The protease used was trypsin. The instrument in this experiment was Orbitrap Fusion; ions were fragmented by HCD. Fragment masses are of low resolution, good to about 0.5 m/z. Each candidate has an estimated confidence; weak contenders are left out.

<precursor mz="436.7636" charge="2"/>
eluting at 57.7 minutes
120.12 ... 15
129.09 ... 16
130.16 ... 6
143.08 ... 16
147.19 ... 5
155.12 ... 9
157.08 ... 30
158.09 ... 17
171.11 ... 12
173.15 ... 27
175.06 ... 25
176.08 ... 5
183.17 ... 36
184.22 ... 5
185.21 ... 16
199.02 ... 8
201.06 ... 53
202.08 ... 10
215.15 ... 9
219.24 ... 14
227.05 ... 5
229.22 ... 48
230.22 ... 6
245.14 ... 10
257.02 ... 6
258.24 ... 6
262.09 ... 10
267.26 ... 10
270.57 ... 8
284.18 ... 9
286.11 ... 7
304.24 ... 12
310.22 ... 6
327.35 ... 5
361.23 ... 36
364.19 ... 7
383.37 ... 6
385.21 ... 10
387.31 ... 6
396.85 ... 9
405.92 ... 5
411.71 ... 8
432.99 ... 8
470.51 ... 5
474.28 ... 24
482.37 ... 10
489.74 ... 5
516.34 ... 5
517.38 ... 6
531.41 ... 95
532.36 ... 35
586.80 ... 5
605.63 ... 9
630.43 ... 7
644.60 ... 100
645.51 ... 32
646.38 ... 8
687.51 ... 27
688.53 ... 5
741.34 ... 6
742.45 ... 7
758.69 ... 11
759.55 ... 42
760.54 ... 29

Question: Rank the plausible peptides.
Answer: IDLGLVSR, probable, 95%

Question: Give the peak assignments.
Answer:
- y1, 175.06
- a2, 201.06
- b2, 229.22
- y2-NH3, 245.14
- y2, 262.09
- y3, 361.23
- y4, 474.28
- y5, 531.41
- y5 iso1, 532.36
- y6, 644.60
- y6 iso1, 645.51
- y7-NH3, 742.45
- y7, 759.55